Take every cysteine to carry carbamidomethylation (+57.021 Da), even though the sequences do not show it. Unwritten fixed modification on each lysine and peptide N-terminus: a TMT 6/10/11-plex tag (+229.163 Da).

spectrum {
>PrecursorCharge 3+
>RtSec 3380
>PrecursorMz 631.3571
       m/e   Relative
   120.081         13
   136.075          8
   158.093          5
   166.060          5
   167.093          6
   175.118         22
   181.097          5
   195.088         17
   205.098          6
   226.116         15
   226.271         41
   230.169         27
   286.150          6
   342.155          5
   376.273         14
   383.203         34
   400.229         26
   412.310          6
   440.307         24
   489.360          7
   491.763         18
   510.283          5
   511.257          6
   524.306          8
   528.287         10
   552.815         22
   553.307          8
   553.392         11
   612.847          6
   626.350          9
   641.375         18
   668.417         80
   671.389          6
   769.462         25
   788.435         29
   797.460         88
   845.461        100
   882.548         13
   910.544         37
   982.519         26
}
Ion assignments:
120.08 immonium F
158.09 y1-NH3
167.09 int HG-CO
175.12 y1
195.09 int HG
205.10 int GF
230.17 tag ion
286.15 y2-NH3
342.16 int HGF
383.20 y3-NH3
400.23 y3
412.31 a2
440.31 b2
491.76 y8++
511.26 y4-NH3
524.31 b7++
528.29 y4
552.82 b8++
553.39 b3
626.35 b9++
641.38 y5
668.42 b4
769.46 a5
788.44 y6
797.46 b5
845.46 y7
882.55 a6
910.54 b6
982.52 y8
Proposed peptide: PLLDELHGFLQPQR (99%)
Molecular formula: C84[13C]4H139N22[15N]O23
Monoisotopic mass: 1891.0519 Da
Intensity explained: 85%
Taxon: Homo sapiens

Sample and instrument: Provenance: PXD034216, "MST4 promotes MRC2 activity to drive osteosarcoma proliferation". Material from Homo sapiens was analysed. Recorded for this sample: strain: SaOS-2; material: osteosarcoma cells; tmt mix: MST4 overexpression and empty vector control, three replicates each. Proteins were subjected to digestion with trypsin. The measurements used Orbitrap Fusion as the mass spectrometer and HCD for fragmentation.